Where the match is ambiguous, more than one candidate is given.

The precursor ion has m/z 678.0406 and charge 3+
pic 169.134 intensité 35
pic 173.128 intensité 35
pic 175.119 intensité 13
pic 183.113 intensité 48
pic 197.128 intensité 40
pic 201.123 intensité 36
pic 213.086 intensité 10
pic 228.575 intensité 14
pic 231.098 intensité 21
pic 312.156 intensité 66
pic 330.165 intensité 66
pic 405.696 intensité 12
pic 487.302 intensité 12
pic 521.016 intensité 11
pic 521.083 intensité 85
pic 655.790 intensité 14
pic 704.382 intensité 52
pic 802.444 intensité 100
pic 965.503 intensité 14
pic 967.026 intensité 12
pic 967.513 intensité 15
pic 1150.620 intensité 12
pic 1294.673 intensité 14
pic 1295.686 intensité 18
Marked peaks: 175.119 y1 +R, 487.302 y4 +AIQ, 965.503 y8, 1150.620 y10 +GK, 1294.673 y12 +GS, 704.382 y13++ +L, 802.444 y15++ +PV, 967.026 y18++ +TEV, 201.123 b2 +VT, 330.165 b3 +E, 183.113 b2-H2O, 312.156 b3-H2O, 173.128 a2, 169.134 int. VP-CO, 197.128 int. VP, 213.086 int. TE-H2O, 231.098 int. TE, 1295.686 y12 iso1
Interpretation: VTEVPVLGSGKTDYVAIQR (0.99)
Monoisotopic mass: 2031.1001 Da | Error: -0.0 ppm | Share of listed intensity explained: 80% | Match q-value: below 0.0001 | Protein's organism: Caulobacter vibrioides | Stretches of unproven order: P5-V6, G8-S9, G10-K11, T12-V15, A16-Q18

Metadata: Derived from Caulobacter vibrioides. Recorded for this sample: strain: NA1000 derivative; material: cells; extract: anti-FLAG co-immunoprecipitation after formaldehyde crosslinking. Cleaved with trypsin. Fragmentation was carried out by HCD, with Q Exactive Plus as the instrument.